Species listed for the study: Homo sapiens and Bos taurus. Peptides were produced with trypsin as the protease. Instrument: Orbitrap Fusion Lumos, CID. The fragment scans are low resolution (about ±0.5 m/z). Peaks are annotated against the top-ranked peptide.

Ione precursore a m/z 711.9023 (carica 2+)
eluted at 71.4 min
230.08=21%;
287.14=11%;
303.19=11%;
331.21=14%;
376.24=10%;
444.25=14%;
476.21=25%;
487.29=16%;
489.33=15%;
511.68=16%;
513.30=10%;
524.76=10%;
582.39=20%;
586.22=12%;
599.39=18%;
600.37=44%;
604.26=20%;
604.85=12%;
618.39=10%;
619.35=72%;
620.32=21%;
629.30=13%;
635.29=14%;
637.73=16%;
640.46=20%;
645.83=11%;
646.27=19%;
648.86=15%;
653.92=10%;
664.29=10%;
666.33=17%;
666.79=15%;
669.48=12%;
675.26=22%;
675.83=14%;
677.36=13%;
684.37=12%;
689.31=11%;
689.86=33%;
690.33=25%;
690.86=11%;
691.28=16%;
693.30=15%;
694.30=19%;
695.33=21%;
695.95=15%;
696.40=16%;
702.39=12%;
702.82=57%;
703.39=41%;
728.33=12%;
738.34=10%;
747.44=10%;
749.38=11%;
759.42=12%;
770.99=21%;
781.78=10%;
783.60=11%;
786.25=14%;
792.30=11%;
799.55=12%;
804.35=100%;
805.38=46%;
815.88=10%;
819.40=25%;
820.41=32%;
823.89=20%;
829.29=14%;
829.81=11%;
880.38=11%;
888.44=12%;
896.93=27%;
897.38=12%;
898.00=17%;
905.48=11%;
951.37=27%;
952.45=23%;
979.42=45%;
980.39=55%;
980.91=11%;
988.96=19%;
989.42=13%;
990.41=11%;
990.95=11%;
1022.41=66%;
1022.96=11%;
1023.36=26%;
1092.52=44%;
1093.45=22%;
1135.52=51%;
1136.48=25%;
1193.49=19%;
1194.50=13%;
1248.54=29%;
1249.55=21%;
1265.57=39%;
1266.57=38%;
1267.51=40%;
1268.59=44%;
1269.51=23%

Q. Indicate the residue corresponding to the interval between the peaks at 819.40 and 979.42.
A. A gap of 160.02 fits cysteine (C) with carbamidomethylation, residue mass 160.03.

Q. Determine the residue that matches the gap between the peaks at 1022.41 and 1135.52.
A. The gap amounts to 113.11; the matching residue is leucine or isoleucine (L/I) at residue mass 113.08.

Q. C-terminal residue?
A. R = arginine.

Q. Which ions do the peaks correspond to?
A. y5 619.35 | y7 +AE 819.40 | y8 +C(cam) 979.42 | y9 +I 1092.52 | b1 +(tmt)-T 331.21 | b2 +I 444.25 | b3 +C(cam) 604.26 | b4 +A 675.26 | b5 +E 804.35 | b6 +F 951.37 | b7 +A 1022.41 | b8 +I 1135.52 | b9 +L 1248.54 | b3-H2O 586.22 | a1 303.19 | p-H2O++ 702.82 | y5 13C 620.32 | b5 13C 805.38 | y9 13C 1093.45 | b8 13C 1136.48 | b9 13C 1249.55

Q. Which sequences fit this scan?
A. (tmt)-TIC(cam)AEFAILR, 99%

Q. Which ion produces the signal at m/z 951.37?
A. The ion b6 accounts for m/z 951.37: the first 6 residues (TICAEF), charge 1+.